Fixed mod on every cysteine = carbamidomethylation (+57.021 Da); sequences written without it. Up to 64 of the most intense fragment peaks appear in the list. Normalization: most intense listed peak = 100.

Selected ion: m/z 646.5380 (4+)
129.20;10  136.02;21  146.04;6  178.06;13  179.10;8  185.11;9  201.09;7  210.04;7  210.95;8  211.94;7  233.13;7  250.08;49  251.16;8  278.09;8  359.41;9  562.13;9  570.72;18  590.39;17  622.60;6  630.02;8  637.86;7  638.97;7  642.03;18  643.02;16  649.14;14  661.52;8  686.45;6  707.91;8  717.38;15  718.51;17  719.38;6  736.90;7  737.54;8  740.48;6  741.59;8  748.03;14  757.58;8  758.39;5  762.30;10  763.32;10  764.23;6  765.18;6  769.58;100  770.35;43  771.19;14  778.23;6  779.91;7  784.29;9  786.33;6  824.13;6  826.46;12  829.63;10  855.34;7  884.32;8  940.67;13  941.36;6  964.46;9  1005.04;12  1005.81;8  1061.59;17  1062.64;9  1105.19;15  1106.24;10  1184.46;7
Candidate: NYPSLELDKMAHGYGEESEEER (99%)
Molecular formula: C109H163N29O42S | Monoisotopic mass: 2582.1231 Da | Precursor mass error: -0.1 ppm | Intensity explained: 44% | Bond coverage: 14 of 21 | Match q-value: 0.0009 | Protein match: Secretogranin-1 (CHGB, P05060)
Fragment annotation:
  136.02 Imm-Y
  250.08 a2
  278.09 b2
  562.13 y4
  642.03 precursor-H2O 4+
  649.14 y5
  661.52 y11 2+
  686.45 b6-H2O
  762.30 y13 2+
  769.58 y20 3+
  778.23 y6
  826.46 y14 2+
  884.32 y15 2+
  940.67 y16 2+
  964.46 y8
  1005.04 y17 2+
  1061.59 y18 2+
  1105.19 y19 2+
  1184.46 y10

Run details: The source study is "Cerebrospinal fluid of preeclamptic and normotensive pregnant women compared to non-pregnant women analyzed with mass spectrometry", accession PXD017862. The biological material was derived from Homo sapiens. The study asks whether pregnancy-related proteins in cerebrospinal fluid are associated with preeclampsia. CSF collected at spinal anesthesia from preeclamptic women, normotensive pregnant women and non-pregnant women was compared by label-free proteomics. Recorded for this sample: material: cerebrospinal fluid. Digestion protease: trypsin. The instrument in this experiment was Orbitrap Fusion Lumos; ions were fragmented by HCD. Low-resolution MS/MS; allow 0.5 m/z on fragment masses.